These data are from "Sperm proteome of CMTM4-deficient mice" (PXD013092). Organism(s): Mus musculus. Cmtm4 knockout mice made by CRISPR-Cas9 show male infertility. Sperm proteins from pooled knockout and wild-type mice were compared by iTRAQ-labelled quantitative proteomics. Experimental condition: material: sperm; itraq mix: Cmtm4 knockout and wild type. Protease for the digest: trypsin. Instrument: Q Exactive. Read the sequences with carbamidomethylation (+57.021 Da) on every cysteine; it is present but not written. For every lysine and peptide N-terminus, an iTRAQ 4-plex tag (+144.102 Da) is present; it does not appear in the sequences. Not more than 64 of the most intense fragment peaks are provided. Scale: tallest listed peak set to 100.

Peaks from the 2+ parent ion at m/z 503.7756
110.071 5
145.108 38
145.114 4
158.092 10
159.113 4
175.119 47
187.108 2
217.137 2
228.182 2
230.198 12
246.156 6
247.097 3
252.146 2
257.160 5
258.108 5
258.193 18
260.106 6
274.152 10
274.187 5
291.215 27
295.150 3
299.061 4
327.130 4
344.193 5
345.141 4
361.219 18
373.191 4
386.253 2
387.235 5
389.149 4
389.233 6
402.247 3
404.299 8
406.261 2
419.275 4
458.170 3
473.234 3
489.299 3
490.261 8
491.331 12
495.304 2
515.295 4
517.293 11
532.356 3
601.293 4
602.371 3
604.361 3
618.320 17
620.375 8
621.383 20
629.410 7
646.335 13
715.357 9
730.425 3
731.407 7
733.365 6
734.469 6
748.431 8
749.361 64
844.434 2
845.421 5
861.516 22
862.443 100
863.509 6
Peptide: LMQESVR, 99%
Formula: C39[13C]3H75N12[15N]O13S
Precursor mass error: -3.2 ppm
Share of listed intensity explained: 51%
Bonds covered: 6 of 6
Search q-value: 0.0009
Protein: DnaJ homolog subfamily C member 11 (Dnajc11, Q5U458)
Organism: Mus musculus
Neutral mass: 1005.537 Da
Order not shown by the fragments: none
What each peak is: 749.361: y6; 175.119: y1; 145.108: whole tag; 258.193: b1; 361.219: y3; 618.320: y5; 646.335: b4; 230.198: a1; 517.293: b3; 158.092: y1-NH3; 715.357: b5-H2O; 490.261: y4; 389.233: b2; 260.106: internal MQ; 733.365: b5; 258.108: internal QE; 344.193: y3-NH3; 257.160: y2-NH3; 274.187: y2; 601.293: y5-NH3; 389.149: internal MQE; 159.113: internal SV-CO; 327.130: internal QES-H2O; 345.141: internal QES; 473.234: y4-NH3; 489.299: a3; 187.108: internal SV